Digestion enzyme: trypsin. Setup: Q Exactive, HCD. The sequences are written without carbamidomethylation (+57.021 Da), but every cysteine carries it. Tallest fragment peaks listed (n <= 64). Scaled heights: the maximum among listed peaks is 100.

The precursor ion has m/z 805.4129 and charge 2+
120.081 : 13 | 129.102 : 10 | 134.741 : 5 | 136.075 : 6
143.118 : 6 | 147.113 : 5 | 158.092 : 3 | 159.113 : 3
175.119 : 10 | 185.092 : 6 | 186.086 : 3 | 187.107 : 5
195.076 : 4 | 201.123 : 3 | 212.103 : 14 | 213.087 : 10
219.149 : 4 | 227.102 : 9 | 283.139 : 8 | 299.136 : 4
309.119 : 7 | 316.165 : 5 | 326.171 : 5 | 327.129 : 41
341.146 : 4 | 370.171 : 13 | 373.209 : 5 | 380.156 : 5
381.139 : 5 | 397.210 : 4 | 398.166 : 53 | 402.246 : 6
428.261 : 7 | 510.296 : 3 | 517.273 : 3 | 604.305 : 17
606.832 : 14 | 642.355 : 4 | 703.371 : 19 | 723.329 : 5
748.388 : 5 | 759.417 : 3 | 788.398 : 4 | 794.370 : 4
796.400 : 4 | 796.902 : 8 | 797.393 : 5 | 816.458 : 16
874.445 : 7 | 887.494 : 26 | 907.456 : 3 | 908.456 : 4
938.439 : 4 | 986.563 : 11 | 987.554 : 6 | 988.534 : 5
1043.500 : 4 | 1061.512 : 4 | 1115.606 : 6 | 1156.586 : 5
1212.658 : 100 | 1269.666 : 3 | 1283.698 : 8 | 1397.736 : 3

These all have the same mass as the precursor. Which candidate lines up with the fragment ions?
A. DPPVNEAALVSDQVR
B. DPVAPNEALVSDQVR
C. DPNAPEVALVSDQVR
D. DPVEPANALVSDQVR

Pick C, DPNAPEVALVSDQVR. Matched fragment ions of the b and y series: 12 for A, 12 for B, 20 for C and 12 for D.

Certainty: 0.99
Labelled peaks:
175.119  y1
402.246  y3
517.273  y4
604.305  y5
703.371  y6
816.458  y7
887.494  y8
986.563  y9
1115.606  y10
1212.658  y11
606.832  y11(2+)
1283.698  y12
642.355  y12(2+)
1397.736  y13
213.087  b2
327.129  b3
398.166  b4
723.329  b7
794.370  b8
907.456  b9
158.092  y1-NH3
195.076  b2-H2O
309.119  b3-H2O
380.156  b4-H2O
381.139  b4-NH3
185.092  a2
299.136  a3
370.171  a4
796.400  precursor-H2O(2+)
796.902  precursor-NH3(2+)
159.113  internal VS-CO
186.086  internal NA
187.107  internal VS
212.103  internal PN
227.102  internal PE
283.139  internal PNA
326.171  internal PEV
397.210  internal APEV